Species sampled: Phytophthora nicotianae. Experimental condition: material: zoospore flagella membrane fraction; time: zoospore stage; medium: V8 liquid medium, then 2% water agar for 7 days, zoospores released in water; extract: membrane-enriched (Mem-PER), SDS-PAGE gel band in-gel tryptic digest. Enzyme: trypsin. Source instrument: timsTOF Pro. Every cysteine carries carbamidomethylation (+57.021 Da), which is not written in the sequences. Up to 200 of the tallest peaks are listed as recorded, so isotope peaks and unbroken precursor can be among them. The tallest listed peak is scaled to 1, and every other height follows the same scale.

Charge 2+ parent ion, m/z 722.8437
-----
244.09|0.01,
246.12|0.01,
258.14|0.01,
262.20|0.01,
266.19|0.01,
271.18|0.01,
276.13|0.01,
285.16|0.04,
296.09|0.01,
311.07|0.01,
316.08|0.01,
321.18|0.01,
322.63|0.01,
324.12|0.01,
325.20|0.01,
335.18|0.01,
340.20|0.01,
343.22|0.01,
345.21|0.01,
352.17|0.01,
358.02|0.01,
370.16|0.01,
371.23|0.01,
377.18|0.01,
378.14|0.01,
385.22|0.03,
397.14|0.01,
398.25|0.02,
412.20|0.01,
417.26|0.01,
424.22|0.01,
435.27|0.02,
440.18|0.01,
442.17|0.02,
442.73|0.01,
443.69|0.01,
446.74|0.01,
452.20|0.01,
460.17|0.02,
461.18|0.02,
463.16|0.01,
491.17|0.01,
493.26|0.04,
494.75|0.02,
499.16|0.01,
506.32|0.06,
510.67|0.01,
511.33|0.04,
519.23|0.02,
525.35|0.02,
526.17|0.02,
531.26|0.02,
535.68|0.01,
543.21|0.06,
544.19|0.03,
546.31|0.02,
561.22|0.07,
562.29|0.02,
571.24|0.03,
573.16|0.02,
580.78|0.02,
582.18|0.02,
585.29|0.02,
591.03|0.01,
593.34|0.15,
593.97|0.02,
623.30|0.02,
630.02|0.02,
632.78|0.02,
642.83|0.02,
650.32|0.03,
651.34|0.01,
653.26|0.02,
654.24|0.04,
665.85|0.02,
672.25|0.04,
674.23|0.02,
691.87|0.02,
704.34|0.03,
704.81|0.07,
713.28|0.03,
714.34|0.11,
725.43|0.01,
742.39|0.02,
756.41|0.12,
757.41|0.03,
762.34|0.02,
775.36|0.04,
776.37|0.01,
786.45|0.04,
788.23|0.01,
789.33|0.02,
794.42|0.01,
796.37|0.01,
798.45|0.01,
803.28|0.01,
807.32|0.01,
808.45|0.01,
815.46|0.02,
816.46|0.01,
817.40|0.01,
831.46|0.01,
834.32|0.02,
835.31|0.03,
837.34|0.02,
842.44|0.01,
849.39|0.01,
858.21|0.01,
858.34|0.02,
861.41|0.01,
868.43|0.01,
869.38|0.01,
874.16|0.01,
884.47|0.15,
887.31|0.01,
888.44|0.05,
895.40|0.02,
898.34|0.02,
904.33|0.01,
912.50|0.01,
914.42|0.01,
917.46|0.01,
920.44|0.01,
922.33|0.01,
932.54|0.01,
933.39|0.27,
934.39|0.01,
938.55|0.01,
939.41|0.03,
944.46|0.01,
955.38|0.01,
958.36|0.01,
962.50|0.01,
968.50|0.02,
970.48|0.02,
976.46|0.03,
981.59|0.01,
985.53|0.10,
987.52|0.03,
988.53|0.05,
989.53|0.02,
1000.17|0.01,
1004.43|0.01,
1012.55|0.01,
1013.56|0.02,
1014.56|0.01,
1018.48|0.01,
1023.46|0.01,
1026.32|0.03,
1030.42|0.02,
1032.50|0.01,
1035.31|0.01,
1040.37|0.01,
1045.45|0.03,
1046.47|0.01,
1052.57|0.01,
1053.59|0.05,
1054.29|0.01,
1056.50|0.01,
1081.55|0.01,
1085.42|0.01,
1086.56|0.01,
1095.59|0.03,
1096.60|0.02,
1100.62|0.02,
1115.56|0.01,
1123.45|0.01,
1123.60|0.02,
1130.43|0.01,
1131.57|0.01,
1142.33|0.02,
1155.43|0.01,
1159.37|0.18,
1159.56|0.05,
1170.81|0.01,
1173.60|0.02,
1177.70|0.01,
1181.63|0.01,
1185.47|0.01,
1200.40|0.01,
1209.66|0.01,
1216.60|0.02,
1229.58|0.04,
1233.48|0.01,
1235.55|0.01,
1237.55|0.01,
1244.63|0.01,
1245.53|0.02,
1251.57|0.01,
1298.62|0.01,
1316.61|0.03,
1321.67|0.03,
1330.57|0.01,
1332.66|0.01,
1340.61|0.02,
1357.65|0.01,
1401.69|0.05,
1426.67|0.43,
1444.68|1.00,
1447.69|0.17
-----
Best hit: QSDETQYSAFLR (99%)
Modifications: none
Precursor mass error: +6.8 ppm
Share of listed intensity explained: 35%
Neutral mass: 1443.673 Da
Assigned peaks:
- precursor, 1444.68
- y5, 593.34
- y7, 884.47
- y6, 756.41
- y8, 985.53
- b5, 561.22
- y4, 506.32
- b5-H2O, 543.21
- b6-NH3, 672.25
- y10, 1229.58
- y8^2, 493.26
- y11, 1316.61
- y6+i, 757.41
- b7-NH3, 835.31
- b5-NH3, 544.19
- b4, 460.17
- y3, 435.27
- y8-NH3, 968.50
- b7-H2O, 834.32
- y11-H2O, 1298.62
- b8-NH3, 922.33
- y2-NH3, 271.18
- y7^2, 442.73